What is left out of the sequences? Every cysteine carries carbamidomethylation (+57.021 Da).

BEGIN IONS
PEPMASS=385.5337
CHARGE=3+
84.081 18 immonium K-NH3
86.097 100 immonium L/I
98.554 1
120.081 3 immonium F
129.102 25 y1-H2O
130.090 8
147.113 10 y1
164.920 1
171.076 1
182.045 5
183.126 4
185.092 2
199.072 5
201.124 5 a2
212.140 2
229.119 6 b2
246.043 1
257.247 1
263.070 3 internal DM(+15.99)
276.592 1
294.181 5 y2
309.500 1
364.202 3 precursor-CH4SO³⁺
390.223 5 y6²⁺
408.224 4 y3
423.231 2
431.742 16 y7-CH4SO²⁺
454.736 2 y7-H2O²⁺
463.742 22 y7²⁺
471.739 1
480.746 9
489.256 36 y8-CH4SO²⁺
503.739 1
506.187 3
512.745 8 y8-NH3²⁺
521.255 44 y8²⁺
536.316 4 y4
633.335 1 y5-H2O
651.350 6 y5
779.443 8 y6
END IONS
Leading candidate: LDM(+15.99)KDKNFK 99%
Mods: oxidation on M3
Observed mass: 1153.579 Da
Order taken from the database: none

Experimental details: Organism: Xenopus laevis. The study asks how folate receptor 1 (FOLR1) acts during neural tube formation beyond its role in folate transport. FOLR1 was immunoprecipitated from lysates of neurulating Xenopus laevis embryos, and the co-precipitated proteins were identified by LC-MS/MS. Control immunoprecipitations used anti-GFP antibody or normal rabbit IgG. Protein digestion was performed with trypsin. MS instrument: Q Exactive.